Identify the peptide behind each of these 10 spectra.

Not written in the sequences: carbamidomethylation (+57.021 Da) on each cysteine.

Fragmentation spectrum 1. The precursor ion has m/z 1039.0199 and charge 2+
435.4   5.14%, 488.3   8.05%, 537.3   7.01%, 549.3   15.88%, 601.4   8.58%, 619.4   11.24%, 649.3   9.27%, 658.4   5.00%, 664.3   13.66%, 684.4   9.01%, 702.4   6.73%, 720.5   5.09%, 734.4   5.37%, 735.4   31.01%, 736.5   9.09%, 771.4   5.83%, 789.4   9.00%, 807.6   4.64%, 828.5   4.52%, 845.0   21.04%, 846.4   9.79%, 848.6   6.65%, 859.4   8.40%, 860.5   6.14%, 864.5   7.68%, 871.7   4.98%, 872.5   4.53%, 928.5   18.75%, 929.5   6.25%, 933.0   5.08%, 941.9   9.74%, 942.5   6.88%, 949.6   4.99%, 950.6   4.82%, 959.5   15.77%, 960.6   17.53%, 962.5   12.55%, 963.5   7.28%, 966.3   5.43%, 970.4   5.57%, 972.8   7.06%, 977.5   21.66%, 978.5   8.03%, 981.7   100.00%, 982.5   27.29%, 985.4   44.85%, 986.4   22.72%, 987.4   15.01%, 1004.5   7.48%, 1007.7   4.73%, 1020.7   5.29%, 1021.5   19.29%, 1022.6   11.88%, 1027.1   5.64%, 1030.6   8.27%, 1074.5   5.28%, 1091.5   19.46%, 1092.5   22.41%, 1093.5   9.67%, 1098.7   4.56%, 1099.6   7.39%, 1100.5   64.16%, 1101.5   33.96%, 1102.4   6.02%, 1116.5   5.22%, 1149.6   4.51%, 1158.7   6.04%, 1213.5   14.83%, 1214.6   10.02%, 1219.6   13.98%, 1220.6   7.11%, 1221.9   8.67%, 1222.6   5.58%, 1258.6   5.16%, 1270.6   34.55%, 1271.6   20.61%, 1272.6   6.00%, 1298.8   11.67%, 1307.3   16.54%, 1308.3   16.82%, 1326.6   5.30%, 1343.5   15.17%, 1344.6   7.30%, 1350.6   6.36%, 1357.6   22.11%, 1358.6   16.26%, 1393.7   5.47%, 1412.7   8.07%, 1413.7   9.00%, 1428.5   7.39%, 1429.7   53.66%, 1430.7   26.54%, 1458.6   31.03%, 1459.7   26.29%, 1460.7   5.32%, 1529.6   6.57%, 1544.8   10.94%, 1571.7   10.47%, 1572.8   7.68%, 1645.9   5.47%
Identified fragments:
* 537.3 = y5
* 684.4 = y6
* 928.5 = y8
* 985.4 = y9
* 1100.5 = y10
* 1213.5 = y11
* 1270.6 = y12
* 1357.6 = y13
* 1458.6 = y14
* 1571.7 = y15
* 619.4 = b6
* 720.5 = b7
* 864.5 = b9
* 977.5 = b10
* 1092.5 = b11
* 1149.6 = b12
* 1393.7 = b14
* 488.3 = b5-18
* 601.4 = b6-18
* 702.4 = b7-18
* 789.4 = b8-18
* 846.4 = b9-18
* 959.5 = b10-18
* 1074.5 = b11-18
* 929.5 = y8 isotope
* 978.5 = b10 isotope
* 986.4 = y9 isotope
* 1093.5 = b11 isotope
* 1101.5 = y10 isotope
* 1214.6 = y11 isotope
* 1271.6 = y12 isotope
* 1358.6 = y13 isotope
* 1459.7 = y14 isotope
* 1572.8 = y15 isotope
Candidates, best first:
- SGLTFITSGIDGPFFTSAMK (confidence 99%)
Elemental formula: C95H145N21O29S
Theoretical neutral mass: 2076.0238 Da
Mass error: +0.7 ppm

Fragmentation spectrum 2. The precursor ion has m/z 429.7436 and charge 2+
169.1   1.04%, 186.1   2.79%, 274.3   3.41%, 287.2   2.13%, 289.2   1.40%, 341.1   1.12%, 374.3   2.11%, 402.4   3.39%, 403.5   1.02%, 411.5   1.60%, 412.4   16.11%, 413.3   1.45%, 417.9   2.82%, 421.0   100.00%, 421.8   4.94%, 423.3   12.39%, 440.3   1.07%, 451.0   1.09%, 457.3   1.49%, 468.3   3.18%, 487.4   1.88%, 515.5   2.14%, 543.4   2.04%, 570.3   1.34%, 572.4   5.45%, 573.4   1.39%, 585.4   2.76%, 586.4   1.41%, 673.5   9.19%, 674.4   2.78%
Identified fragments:
* 289.2 = y2
* 402.4 = y3
* 515.5 = y4
* 572.4 = y5
* 673.5 = y6
* 186.1 = b2
* 287.2 = b3
* 457.3 = b5
* 421.0 = p-18^2+
* 403.5 = y3 isotope
* 573.4 = y5 isotope
* 674.4 = y6 isotope
Candidates, best first:
- GQTGLINR (confidence 99%)
Elemental formula: C35H63N13O12
Theoretical neutral mass: 857.4719 Da
Mass error: +0.9 ppm

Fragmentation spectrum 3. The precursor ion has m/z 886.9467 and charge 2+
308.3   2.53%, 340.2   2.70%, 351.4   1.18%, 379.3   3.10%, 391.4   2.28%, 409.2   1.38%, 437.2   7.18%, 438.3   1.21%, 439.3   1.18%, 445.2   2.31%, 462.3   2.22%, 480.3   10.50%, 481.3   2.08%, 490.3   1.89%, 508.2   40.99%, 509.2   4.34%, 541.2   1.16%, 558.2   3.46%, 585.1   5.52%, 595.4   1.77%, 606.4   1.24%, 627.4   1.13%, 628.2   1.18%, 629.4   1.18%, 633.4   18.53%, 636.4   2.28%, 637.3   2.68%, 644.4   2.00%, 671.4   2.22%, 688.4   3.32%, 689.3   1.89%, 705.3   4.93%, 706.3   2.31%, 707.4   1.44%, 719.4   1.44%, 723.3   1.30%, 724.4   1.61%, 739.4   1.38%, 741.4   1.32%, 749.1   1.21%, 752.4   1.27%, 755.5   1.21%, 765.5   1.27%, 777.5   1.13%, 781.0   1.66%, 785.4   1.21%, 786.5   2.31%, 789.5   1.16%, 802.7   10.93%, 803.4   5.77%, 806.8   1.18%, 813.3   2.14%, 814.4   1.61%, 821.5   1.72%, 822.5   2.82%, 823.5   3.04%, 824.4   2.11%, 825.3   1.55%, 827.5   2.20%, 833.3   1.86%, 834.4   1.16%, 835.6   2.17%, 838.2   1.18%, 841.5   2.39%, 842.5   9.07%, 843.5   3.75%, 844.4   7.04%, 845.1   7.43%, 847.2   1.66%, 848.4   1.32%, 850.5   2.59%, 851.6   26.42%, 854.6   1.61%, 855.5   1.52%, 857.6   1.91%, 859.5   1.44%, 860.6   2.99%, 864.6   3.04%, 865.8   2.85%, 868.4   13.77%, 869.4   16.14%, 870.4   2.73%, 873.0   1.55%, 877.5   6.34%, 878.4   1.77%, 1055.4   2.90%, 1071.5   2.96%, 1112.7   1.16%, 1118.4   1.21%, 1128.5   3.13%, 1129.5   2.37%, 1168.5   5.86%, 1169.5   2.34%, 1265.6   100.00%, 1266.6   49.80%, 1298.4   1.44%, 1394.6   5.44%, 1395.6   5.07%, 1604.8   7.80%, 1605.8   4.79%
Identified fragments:
* 1071.5 = y9
* 1168.5 = y10
* 1265.6 = y11
* 633.4 = y11^2+
* 1394.6 = y12
* 1604.8 = y14
* 802.7 = y14^2+
* 851.6 = y15^2+
* 379.3 = b4
* 869.4 = y7-18
* 842.5 = y15-18^2+
* 868.4 = b9-18
* 480.3 = a5
* 508.2 = y4 or b5
* 1169.5 = y10 isotope
* 1266.6 = y11 isotope
* 1395.6 = y12 isotope
* 1605.8 = y14 isotope
Candidates, best first:
- APPIEPPPSYESIYGR (confidence 99%)
Elemental formula: C82H121N19O25
Theoretical neutral mass: 1771.8781 Da
Mass error: +0.4 ppm

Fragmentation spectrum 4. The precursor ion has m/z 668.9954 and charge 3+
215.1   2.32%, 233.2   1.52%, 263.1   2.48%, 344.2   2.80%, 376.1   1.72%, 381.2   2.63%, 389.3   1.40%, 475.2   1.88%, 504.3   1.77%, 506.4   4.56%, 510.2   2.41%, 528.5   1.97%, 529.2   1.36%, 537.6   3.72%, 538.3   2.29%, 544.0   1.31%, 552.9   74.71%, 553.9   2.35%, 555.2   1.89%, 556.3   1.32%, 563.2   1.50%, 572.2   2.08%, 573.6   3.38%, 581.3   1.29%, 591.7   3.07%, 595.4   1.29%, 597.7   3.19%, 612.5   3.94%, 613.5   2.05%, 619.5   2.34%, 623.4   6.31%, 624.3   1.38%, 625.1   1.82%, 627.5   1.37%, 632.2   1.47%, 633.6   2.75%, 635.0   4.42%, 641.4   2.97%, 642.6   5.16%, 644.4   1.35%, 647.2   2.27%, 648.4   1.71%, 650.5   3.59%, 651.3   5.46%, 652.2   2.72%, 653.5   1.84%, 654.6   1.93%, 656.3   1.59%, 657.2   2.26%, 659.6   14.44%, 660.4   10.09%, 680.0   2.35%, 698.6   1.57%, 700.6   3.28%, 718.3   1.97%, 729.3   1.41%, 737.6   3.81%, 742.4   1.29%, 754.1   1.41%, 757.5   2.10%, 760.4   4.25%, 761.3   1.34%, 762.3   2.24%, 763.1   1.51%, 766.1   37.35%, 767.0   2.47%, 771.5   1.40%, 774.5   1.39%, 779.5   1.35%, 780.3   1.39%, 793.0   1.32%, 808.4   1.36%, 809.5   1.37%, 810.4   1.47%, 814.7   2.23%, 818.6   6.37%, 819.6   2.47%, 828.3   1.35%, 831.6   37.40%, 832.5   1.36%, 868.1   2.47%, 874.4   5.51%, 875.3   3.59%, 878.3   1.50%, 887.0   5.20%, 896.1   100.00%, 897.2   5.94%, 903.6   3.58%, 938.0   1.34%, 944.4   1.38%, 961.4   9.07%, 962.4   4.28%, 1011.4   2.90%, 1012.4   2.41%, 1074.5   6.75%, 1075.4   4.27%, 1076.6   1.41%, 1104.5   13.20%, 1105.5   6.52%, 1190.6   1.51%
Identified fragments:
* 680.0 = y12^2+
* 737.6 = y13^2+
* 766.1 = y14^2+
* 831.6 = y15^2+
* 896.1 = y16^2+
* 215.1 = b2
* 344.2 = b3
* 647.2 = b6
Candidates, best first:
- DVEMGDIVTVGECRPLSK (confidence 90%)
Elemental formula: C83H141N23O30S2
Theoretical neutral mass: 2003.9656 Da
Mass error: -0.6 ppm

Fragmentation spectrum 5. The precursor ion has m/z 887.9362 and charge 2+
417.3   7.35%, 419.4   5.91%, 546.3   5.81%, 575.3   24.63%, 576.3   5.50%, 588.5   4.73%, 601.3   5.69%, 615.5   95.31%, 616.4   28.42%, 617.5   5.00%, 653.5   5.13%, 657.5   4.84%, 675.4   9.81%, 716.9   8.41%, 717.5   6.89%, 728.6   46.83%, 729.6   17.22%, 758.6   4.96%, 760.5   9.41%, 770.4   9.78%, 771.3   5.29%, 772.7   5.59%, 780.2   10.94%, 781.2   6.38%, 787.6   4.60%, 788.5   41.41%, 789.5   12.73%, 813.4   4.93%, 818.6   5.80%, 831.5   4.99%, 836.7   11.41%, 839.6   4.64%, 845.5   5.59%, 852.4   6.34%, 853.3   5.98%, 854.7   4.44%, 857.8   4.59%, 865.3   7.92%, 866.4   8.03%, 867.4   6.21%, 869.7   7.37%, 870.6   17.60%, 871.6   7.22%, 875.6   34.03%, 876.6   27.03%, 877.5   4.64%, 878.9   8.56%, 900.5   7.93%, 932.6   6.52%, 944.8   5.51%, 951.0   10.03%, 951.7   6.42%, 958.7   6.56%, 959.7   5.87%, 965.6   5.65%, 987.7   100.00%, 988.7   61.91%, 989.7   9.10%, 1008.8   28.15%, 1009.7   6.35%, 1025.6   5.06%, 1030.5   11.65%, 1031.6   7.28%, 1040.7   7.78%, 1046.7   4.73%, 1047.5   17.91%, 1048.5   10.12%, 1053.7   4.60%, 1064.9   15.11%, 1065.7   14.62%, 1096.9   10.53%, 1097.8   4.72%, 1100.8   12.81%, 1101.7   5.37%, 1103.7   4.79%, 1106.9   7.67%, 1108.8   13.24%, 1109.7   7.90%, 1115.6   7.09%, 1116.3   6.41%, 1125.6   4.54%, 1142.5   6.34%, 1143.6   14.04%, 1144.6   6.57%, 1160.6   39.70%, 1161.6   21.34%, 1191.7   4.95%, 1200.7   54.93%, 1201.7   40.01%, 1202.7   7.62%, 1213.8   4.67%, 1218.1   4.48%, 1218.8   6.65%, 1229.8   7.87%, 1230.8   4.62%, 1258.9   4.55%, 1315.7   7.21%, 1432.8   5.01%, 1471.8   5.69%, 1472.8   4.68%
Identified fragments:
* 419.4 = y3
* 615.5 = y5
* 728.6 = y6
* 875.6 = y7
* 988.7 = y8
* 1103.7 = y9
* 1200.7 = y10
* 1315.7 = y11
* 780.2 = y13^2+
* 575.3 = b5
* 900.5 = b8
* 1047.5 = b9
* 1160.6 = b10
* 770.4 = b7-17
* 1030.5 = b9-17
* 1142.5 = b10-18
* 1143.6 = b10-17
* 878.9 = p-18^2+
* 576.3 = b5 isotope
* 616.4 = y5 isotope
* 729.6 = y6 isotope
* 771.3 = b7-17 isotope
* 989.7 = y8 isotope
* 1031.6 = b9-17 isotope
* 1048.5 = b9 isotope
* 1144.6 = b10-17 isotope
* 1161.6 = b10 isotope
* 1201.7 = y10 isotope
Candidates, best first:
- SEENDPDLFLPVMLR (confidence 99%)
Elemental formula: C78H123N19O26S
Theoretical neutral mass: 1773.8607 Da
Mass error: -1.6 ppm

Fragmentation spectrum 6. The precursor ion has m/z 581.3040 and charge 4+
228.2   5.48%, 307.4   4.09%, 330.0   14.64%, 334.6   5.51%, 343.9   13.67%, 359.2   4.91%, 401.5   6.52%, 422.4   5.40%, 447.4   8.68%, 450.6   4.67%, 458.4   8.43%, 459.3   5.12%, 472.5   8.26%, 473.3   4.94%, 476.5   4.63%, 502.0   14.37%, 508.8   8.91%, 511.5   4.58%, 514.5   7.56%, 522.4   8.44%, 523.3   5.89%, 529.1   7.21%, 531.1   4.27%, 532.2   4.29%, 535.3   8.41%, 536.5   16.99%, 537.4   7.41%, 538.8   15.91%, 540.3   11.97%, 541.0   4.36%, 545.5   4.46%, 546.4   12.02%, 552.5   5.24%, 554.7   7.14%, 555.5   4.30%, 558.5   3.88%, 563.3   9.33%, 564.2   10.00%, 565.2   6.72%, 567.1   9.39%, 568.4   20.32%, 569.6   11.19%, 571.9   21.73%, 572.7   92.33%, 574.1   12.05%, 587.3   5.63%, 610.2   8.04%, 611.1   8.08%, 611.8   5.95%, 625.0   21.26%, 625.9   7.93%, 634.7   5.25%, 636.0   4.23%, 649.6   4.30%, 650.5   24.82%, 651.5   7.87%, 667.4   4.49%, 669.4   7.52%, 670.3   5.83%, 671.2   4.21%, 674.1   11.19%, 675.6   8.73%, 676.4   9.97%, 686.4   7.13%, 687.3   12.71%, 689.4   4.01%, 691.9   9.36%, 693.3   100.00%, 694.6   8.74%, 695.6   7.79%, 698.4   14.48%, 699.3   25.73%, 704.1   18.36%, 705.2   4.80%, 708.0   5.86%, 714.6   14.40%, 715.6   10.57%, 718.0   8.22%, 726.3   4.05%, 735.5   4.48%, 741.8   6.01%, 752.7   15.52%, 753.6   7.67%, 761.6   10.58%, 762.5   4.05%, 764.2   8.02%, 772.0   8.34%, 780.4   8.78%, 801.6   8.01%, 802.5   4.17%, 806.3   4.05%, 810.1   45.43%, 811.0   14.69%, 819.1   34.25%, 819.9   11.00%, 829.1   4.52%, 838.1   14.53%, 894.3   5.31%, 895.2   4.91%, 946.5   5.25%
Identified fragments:
* 535.3 = y4
* 625.0 = y10^2+
* 675.6 = y11^2+
* 704.1 = y12^2+
* 761.6 = y13^2+
* 819.1 = y14^2+
* 228.2 = b2
* 587.3 = b5
* 686.4 = b6
* 343.9 = b6^2+
* 801.6 = b7
* 838.1 = b15^2+
* 810.1 = y14-18^2+
* 693.3 = y18-18^3+
* 802.5 = b7 isotope
Candidates, best first:
- VKPDFVDDGTLSRDEIIFQK (confidence 99%)
Elemental formula: C104H164N26O34
Theoretical neutral mass: 2321.1903 Da
Mass error: -1.5 ppm

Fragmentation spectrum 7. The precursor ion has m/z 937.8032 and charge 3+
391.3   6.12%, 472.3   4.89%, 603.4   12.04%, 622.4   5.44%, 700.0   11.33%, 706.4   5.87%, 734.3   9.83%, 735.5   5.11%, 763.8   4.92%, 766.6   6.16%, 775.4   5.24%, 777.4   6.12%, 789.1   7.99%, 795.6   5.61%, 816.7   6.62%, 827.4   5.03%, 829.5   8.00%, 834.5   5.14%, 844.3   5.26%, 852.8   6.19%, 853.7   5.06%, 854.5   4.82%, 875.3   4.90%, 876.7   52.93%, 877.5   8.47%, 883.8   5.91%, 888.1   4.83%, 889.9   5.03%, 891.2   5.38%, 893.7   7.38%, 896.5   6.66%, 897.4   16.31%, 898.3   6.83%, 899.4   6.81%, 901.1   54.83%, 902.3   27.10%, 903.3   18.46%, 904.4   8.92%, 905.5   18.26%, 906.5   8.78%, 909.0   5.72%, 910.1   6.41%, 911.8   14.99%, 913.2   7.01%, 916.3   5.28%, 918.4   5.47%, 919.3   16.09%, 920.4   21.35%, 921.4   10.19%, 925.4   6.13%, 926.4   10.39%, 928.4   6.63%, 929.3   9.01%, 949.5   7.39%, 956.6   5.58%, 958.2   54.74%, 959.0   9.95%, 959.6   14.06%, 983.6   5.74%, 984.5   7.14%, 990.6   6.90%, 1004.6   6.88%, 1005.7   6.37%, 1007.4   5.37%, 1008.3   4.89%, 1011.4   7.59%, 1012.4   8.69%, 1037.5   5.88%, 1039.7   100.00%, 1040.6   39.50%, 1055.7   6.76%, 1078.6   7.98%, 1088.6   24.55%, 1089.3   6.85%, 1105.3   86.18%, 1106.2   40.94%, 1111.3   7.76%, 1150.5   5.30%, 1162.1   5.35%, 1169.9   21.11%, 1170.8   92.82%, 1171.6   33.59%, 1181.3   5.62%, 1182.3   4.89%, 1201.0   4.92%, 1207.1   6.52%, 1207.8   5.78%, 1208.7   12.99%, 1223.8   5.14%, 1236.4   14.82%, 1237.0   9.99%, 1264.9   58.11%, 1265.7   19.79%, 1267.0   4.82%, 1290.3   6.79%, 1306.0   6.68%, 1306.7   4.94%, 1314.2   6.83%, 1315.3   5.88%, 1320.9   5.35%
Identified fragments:
* 775.4 = y7
* 959.6 = y9
* 901.1 = y17^2+
* 958.2 = y18^2+
* 1039.7 = y19^2+
* 1105.3 = y20^2+
* 1170.8 = y21^2+
* 1236.4 = y22^2+
* 1264.9 = y23^2+
* 876.7 = y24^3+
* 472.3 = b5
* 603.4 = b6
* 734.3 = b7
* 897.4 = b8
* 1011.4 = b9
* 735.5 = b7 isotope
* 898.3 = b8 isotope
Candidates, best first:
- ALVGMMMYNPDTSEIAKPSELLSSVK (confidence 90%)
Elemental formula: C122H203N29O40S3
Theoretical neutral mass: 2810.3904 Da
Mass error: -0.9 ppm

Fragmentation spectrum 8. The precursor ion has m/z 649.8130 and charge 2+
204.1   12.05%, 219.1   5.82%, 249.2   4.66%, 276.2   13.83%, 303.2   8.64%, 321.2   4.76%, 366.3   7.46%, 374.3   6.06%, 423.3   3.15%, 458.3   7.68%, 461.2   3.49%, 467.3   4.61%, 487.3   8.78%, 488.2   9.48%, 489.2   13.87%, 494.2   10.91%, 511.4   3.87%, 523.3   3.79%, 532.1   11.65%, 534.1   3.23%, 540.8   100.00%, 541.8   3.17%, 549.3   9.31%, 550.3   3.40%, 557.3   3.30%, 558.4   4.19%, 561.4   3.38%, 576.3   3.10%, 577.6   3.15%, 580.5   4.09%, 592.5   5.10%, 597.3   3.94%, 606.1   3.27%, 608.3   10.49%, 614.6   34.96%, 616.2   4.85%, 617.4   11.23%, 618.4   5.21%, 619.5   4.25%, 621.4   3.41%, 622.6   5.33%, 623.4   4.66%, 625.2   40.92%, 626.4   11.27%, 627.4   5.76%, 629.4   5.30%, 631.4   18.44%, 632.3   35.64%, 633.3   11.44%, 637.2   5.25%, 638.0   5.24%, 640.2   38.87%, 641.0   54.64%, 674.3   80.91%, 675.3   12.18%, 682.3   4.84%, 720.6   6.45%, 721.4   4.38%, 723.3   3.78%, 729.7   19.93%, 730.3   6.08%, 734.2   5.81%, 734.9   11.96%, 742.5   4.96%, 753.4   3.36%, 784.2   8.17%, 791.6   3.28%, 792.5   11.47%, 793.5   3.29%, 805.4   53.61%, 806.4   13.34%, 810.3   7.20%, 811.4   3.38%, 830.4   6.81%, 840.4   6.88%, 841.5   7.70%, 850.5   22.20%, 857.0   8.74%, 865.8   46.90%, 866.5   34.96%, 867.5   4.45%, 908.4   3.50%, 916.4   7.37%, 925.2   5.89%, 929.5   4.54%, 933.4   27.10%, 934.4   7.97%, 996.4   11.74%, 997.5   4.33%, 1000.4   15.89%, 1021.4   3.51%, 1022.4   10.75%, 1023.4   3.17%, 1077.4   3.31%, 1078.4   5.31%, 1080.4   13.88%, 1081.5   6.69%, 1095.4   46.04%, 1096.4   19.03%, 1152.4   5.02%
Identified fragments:
* 204.1 = y2
* 303.2 = y3
* 374.3 = y4
* 489.2 = y5
* 617.4 = y6
* 674.3 = y7
* 805.4 = y8
* 933.4 = y9
* 1080.4 = y10
* 540.8 = y10^2+
* 614.6 = y11^2+
* 219.1 = b2
* 366.3 = b3
* 494.2 = b4
* 625.2 = b5
* 682.3 = b6
* 810.3 = b7
* 996.4 = b9
* 1095.4 = b10
* 1152.4 = b11
* 916.4 = y9-17
* 608.3 = b5-17
* 908.4 = b8-17
* 1077.4 = b10-18
* 1078.4 = b10-17
* 597.3 = a5
* 641.0 = p-18^2+
* 618.4 = y6 isotope
* 626.4 = b5 isotope
* 675.3 = y7 isotope
* 806.4 = y8 isotope
* 811.4 = b7 isotope
* 934.4 = y9 isotope
* 997.5 = b9 isotope
* 1081.5 = y10 isotope
* 1096.4 = b10 isotope
Candidates, best first:
- AFFQMGQDAVGK (confidence 99%)
Elemental formula: C58H87N15O17S
Theoretical neutral mass: 1297.6125 Da
Mass error: -0.8 ppm

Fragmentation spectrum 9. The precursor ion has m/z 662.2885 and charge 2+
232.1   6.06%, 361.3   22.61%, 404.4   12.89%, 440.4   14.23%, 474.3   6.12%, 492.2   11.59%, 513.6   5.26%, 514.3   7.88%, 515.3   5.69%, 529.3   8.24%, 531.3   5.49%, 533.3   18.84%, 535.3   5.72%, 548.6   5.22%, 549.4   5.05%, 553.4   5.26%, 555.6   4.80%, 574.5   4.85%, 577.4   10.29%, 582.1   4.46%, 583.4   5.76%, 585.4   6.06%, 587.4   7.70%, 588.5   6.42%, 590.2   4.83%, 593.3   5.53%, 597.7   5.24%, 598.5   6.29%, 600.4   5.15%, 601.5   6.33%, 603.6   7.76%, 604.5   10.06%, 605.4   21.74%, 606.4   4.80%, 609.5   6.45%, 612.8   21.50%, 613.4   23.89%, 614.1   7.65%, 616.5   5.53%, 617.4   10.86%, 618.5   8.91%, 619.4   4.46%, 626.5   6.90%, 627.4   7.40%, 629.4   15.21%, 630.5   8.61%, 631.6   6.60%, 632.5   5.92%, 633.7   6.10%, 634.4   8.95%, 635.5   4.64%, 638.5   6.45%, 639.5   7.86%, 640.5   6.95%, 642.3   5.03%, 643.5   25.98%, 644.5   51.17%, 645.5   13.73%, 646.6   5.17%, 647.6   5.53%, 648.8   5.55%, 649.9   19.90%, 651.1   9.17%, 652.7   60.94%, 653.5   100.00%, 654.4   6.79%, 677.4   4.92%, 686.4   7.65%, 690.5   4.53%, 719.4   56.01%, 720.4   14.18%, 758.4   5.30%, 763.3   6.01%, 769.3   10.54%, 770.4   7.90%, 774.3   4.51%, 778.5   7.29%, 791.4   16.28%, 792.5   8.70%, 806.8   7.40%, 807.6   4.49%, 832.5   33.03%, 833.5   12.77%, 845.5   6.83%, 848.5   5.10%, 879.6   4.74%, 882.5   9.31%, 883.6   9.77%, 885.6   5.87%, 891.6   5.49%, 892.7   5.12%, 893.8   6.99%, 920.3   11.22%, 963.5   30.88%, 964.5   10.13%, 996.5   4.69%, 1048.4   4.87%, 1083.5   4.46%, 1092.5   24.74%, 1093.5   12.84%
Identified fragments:
* 404.4 = y4
* 533.3 = y5
* 719.4 = y6
* 832.5 = y7
* 963.5 = y8
* 1092.5 = y9
* 232.1 = b2
* 361.3 = b3
* 492.2 = b4
* 605.4 = b5
* 791.4 = b6
* 920.3 = b7
* 1048.4 = b9
* 653.5 = p-18^2+
* 606.4 = b5 isotope
* 720.4 = y6 isotope
* 792.5 = b6 isotope
* 833.5 = y7 isotope
* 964.5 = y8 isotope
* 1093.5 = y9 isotope
Candidates, best first:
- CAEMLWEGAEK (confidence 99%)
Elemental formula: C56H86N14O19S2
Theoretical neutral mass: 1322.5635 Da
Mass error: -0.8 ppm

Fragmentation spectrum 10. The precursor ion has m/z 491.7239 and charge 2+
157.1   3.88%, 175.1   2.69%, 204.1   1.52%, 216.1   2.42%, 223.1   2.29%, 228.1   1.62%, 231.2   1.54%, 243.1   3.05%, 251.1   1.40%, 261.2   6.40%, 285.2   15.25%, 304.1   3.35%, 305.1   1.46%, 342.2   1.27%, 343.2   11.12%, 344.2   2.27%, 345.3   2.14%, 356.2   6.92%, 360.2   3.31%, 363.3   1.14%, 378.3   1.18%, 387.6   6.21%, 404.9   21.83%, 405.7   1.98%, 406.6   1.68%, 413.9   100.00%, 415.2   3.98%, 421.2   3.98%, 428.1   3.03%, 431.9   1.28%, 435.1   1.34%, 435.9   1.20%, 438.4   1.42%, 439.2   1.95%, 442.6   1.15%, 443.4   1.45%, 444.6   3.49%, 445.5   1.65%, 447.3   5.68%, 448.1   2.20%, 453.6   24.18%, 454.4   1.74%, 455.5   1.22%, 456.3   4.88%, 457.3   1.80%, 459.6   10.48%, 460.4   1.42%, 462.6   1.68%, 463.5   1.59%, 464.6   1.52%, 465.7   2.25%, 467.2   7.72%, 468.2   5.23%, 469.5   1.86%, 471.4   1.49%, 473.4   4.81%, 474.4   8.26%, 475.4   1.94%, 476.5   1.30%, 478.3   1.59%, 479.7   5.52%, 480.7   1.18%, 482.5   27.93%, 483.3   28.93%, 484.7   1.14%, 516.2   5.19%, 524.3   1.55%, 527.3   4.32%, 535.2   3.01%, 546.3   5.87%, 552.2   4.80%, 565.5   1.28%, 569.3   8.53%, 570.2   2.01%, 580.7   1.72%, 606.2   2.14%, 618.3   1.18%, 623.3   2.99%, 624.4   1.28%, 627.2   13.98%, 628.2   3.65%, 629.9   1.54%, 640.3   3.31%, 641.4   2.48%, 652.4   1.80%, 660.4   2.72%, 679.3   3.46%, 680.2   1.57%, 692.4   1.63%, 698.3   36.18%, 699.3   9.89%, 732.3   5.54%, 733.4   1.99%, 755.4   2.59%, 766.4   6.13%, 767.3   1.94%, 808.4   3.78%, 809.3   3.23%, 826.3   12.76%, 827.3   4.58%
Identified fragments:
* 175.1 = y1
* 304.1 = y2
* 467.2 = y3
* 627.2 = y4
* 698.3 = y5
* 826.3 = y6
* 413.9 = y6^2+
* 285.2 = b3
* 356.2 = b4
* 516.2 = b5
* 679.3 = b6
* 482.5 = p-18^2+
* 628.2 = y4 isotope
* 680.2 = b6 isotope
* 699.3 = y5 isotope
* 827.3 = y6 isotope
Candidates, best first:
- GVQACYER (confidence 99%)
Elemental formula: C40H63N13O14S
Theoretical neutral mass: 981.4338 Da
Mass error: -0.6 ppm

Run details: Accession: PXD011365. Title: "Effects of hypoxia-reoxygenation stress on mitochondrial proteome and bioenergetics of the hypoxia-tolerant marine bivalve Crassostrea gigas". Sample from Magallana gigas. For digestion, trypsin was used. Low-resolution MS/MS; allow 0.5 m/z on fragment masses.